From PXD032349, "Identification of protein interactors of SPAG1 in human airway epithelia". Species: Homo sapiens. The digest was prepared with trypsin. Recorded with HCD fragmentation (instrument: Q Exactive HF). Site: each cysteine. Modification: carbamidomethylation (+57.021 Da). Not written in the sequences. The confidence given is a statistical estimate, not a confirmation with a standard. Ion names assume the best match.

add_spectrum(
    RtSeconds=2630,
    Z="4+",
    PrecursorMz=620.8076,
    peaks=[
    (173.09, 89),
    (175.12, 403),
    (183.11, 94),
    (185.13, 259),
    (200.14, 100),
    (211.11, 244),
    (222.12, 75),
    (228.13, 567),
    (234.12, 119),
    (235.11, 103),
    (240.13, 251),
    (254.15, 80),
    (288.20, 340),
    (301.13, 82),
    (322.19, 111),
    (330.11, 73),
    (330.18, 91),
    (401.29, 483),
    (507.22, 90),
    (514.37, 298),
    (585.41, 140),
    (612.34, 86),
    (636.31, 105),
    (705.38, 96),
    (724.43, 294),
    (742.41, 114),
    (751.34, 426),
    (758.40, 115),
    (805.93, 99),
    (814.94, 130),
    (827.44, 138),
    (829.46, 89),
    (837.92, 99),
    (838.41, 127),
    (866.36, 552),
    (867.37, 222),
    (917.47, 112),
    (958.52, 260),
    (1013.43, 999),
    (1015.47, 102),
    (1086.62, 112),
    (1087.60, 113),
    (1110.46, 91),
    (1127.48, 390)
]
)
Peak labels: y1 at 175.12; y2 at 288.20; y3 at 401.29; y4 at 514.37; y5 at 585.41; y8 at 958.52; y9 at 1086.62; y10 2+ at 612.34; y12 2+ at 758.40; y13 2+ at 814.94; y13-H2O 2+ at 805.93; b2-H2O at 240.13
Match: EKDFQGM[+15.9949]LEYHKEDEALLIR (confidence 0.99)
Elemental formula: C109H170N28O36S
Mass error: -1.6 ppm
Backbone bonds with an ion: 10 of 19
Organism: Homo sapiens
Observed mass: 2479.201 Da
Order taken from the database: E1-M7, E9-Y10, E13-E15